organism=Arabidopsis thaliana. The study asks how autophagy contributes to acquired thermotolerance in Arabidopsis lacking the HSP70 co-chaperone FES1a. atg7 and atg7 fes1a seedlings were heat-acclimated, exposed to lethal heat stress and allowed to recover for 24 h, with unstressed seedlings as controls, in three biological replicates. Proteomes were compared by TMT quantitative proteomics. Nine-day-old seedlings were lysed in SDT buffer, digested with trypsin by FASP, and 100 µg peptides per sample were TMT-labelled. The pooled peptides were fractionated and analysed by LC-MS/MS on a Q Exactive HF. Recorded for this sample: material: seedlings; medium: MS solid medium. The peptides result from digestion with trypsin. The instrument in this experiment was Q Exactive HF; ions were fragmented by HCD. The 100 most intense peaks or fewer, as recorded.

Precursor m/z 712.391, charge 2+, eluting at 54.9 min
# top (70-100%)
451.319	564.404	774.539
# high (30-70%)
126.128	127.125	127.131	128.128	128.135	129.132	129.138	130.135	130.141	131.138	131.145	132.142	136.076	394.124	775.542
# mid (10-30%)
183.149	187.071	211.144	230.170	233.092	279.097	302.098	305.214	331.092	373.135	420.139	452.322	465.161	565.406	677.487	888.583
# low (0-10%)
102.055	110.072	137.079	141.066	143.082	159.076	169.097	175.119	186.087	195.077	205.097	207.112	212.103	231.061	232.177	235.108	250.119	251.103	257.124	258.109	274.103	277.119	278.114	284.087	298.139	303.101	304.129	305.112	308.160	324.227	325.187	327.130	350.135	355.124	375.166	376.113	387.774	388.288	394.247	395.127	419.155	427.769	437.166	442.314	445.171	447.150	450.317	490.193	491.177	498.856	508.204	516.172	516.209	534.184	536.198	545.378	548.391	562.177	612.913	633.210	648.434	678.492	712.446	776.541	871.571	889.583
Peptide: YDDAANPLLK[TMTpro] (prob. 0.99)
Modified residues: a TMTpro tag on K10
Molecular formula: C58[13C]7H103N13[15N]2O20
Monoisotopic mass: 1422.7679 Da
Share of listed intensity explained: 84%
Backbone bonds with an ion: 8 of 9
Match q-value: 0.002
Observed mass: 1422.767 Da
Ion assignments: y1 (451.319), y4 (774.539), y2 (564.404), imm. Y (136.076), reporter ion (128.128), reporter ion (129.132), reporter ion (131.145), reporter ion (132.142), reporter ion (128.135), b3 (394.124), reporter ion (130.141), reporter ion (129.138), reporter ion (130.135), reporter ion (131.138), reporter ion (127.125), reporter ion (127.131), reporter ion (126.128), y4 iso1 (775.542), internal-DDA (302.098), y3 (677.487), internal-PL-CO (183.149), internal-PL (211.144), b2 (279.097), y1 iso1 (452.322), y2 iso1 (565.406), internal-DA (187.071), cleaved tag (305.214), internal-DDAA (373.135), b4 (465.161), y5 (888.583), internal-DAA (258.109), b3 iso1 (395.127), internal-NPL (325.187), internal-AN (186.087), internal-DD (231.061), internal-NP (212.103), a2 (251.103), b4-H2O (447.150), b3-H2O (376.113), y3 iso1 (678.492), internal-DA-CO (159.076), b5 (536.198), a4 (437.166), b6-NH3 (633.210), imm. Y iso1 (137.079), y4 iso2 (776.541), y5 iso1 (889.583), internal-AA (143.082), internal-PLL (324.227), internal-AAN (257.124), internal-DDA iso1 (303.101), a5 (508.204)